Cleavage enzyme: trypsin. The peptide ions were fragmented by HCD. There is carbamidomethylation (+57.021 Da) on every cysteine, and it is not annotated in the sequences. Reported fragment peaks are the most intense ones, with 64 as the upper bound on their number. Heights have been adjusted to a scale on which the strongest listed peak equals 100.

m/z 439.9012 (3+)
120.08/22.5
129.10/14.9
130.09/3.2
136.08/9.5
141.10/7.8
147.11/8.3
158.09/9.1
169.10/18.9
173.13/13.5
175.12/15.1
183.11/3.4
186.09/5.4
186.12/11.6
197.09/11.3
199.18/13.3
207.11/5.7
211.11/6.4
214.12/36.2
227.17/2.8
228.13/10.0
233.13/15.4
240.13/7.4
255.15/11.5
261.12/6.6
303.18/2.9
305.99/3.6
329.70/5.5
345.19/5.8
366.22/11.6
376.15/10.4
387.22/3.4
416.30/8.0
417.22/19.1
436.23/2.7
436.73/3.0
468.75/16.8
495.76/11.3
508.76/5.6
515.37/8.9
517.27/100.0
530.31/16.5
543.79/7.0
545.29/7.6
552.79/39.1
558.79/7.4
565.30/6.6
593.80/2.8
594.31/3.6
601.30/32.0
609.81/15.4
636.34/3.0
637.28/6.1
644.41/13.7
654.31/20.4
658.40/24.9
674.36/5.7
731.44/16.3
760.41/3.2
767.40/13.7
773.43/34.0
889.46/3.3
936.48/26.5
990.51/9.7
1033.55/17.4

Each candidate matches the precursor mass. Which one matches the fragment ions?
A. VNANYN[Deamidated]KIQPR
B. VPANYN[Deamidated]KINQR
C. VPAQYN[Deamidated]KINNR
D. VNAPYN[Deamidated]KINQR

D. Matches (b and y ions) = 6 for A, 11 for B, 2 for C and 15 for D.

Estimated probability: 0.99
Peaks accounted for: 136.08 [imm(Y)], 141.10 [AP-CO internal], 158.09 [y1-NH3], 169.10 [AP internal], 175.12 [y1], 186.09 [NA internal], 186.12 [a2], 197.09 [b2-NH3], 214.12 [b2], 228.13 [IN internal], 233.13 [PY-CO internal], 261.12 [PY internal], 303.18 [y2], 329.70 [y5^2], 345.19 [y8^3], 376.15 [PYN[Deamidated] internal], 387.22 [y6^2], 417.22 [y3], 468.75 [y7^2], 508.76 [y8-NH3^2], 517.27 [y8^2], 530.31 [y4], 552.79 [y9^2], 601.30 [y10-NH3^2], 609.81 [y10^2], 658.40 [y5], 773.43 [y6], 936.48 [y7], 1033.55 [y8]